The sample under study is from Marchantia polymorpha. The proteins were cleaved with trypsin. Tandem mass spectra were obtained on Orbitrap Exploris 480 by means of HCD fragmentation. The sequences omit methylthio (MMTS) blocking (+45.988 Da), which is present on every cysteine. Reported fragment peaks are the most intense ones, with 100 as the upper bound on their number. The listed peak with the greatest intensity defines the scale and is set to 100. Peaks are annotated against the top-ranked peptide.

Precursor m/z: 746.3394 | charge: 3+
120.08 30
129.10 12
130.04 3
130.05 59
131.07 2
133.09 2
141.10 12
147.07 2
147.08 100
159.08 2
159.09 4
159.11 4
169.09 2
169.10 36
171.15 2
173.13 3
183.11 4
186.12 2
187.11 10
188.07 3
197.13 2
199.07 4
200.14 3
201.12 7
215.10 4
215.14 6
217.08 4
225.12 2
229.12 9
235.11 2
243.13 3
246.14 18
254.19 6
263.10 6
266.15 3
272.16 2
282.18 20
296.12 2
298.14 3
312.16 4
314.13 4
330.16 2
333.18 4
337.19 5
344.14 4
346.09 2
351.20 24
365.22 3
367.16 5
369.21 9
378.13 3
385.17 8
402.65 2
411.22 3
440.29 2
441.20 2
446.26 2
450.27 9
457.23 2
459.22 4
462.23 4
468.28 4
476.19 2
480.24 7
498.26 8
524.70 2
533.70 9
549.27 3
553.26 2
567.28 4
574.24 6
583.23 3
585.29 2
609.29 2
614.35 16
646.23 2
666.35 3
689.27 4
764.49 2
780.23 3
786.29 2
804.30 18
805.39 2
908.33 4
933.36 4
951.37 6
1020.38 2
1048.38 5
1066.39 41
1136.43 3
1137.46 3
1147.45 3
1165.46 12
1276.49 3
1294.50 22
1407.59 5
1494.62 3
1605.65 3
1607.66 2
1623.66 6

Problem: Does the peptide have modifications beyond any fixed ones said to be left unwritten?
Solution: No modifications to list.

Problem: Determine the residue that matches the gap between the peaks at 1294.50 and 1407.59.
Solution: For a gap of 113.09, the match is leucine or isoleucine (L/I), with residue mass 113.08.

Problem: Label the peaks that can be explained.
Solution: 147.08: y1; 246.14: y2; 333.18: y3; 446.26: y4; 614.35: y6; 159.08: b2; 459.22: b5; 574.24: b6; 689.27: b7; 804.30: b8; 402.65: b8++; 951.37: b9; 476.19: b9++; 1066.39: b10; 533.70: b10++; 1165.46: b11; 583.23: b11++; 1294.50: b12; 1407.59: b13; 1494.62: b14; 1623.66: b15; 130.05: y1-NH3; 229.12: y2-NH3; 786.29: b8-H2O; 933.36: b9-H2O; 1048.38: b10-H2O; 524.70: b10-H2O++; 1147.45: b11-H2O; 1276.49: b12-H2O; 1605.65: b15-H2O; 141.10: internal PA-CO; 159.11: internal SV-CO; 169.10: internal PA; 173.13: internal IS-CO; 183.11: internal IS-H2O; 186.12: internal KG; 187.11: internal SV; 199.07: internal SE-H2O; 201.12: internal IS; 215.10: internal DV; 215.14: internal EI-CO; 217.08: internal SE; 225.12: internal EI-H2O; 235.11: internal DF-CO; 243.13: internal EI; 263.10: internal DF; 272.16: internal AIS; 282.18: internal PAI; 296.12: internal SEP-H2O; 298.14: internal EPA; 312.16: internal EIS-H2O; 314.13: internal SEP; 330.16: internal EIS; 344.14: internal DVE; 346.09: internal DDD; 369.21: internal PAIS; 378.13: internal DDF; 385.17: internal SEPA; 411.22: internal EPAI; 457.23: internal DVEI; 468.28: internal PAISV; 120.08: imm(F)

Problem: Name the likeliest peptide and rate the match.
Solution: GTKGDDDDFDVEISEPAISVQ
Confidence: secure

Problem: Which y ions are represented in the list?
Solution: y1, y2, y3, y4 and y6.